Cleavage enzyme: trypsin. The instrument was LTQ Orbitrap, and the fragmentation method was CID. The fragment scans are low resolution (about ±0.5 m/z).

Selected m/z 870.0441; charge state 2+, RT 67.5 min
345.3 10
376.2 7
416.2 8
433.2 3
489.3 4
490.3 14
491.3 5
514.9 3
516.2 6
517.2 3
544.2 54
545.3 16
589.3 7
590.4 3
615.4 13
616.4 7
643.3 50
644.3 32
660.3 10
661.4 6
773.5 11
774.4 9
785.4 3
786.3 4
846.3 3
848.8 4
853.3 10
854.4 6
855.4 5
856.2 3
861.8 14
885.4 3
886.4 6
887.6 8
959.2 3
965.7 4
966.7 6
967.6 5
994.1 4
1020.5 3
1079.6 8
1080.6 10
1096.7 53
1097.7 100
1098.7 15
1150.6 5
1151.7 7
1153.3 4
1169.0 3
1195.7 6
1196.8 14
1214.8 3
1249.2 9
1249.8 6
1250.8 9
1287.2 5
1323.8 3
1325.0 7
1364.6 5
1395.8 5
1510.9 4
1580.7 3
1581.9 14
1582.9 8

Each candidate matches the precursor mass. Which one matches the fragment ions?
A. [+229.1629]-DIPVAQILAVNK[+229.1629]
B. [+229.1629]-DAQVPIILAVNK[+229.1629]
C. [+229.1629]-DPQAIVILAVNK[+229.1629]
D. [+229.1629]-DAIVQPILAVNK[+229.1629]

B

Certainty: high, 99%
Fragment ions: [(544.2, "b3"), (1096.7, "y8"), (643.3, "b4"), (545.3, "b3 13C"), (490.3, "y2"), (615.4, "a4"), (773.5, "y5"), (660.3, "y4"), (345.3, "b1"), (1079.6, "b8"), (416.2, "b2"), (376.2, "y1"), (589.3, "y3"), (1195.7, "y9"), (1249.8, "b10"), (516.2, "a3"), (661.4, "y4 13C"), (491.3, "y2 13C"), (1150.6, "b9"), (1323.8, "y10"), (590.4, "y3 13C")]